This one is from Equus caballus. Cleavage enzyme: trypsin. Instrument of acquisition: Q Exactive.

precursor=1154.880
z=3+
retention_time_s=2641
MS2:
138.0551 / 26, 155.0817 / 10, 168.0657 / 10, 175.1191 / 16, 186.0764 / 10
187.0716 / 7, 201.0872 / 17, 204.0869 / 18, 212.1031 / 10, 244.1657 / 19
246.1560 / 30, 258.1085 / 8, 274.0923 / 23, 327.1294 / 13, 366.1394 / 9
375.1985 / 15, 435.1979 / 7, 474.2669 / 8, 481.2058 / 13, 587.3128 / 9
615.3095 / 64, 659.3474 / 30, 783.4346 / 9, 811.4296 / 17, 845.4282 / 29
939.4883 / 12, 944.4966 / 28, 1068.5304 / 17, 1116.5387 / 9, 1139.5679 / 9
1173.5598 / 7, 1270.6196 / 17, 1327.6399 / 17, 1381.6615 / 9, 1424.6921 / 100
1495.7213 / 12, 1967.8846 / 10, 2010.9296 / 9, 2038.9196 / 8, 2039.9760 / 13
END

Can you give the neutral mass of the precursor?
3461.618 Da, calculated as (m/z − 1.00728) × 3.

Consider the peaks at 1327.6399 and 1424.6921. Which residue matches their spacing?
It works out to 97.0522, which fits proline (P) (residue mass 97.0528).

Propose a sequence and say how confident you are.
RESLEPVQEAGGQAEAEGEAPGPGGDVWGQVEAR
Confidence: confident
Other possibilities: -

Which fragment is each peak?
PG internal at 155.0817, y(1) at 175.1191, EG internal at 187.0716, EA internal at 201.0872, GPG internal at 212.1031, y(2) at 246.1560, QE internal at 258.1085, PGGD internal at 327.1294, y(3) at 375.1985, y(4) at 474.2669, PGPGGD internal at 481.2058, a(5) at 587.3128, b(5) at 615.3095, y(6) at 659.3474, a(7) at 783.4346, b(7) at 811.4296, y(7) at 845.4282, b(8) at 939.4883, y(8) at 944.4966, b(9) at 1068.5304, y(10) at 1116.5387, b(10) at 1139.5679, y(11) at 1173.5598, y(12) at 1270.6196, y(13) at 1327.6399, b(13) at 1381.6615, y(14) at 1424.6921, y(15) at 1495.7213, b(19) at 1967.8846, y(20) at 2010.9296, b(20) at 2038.9196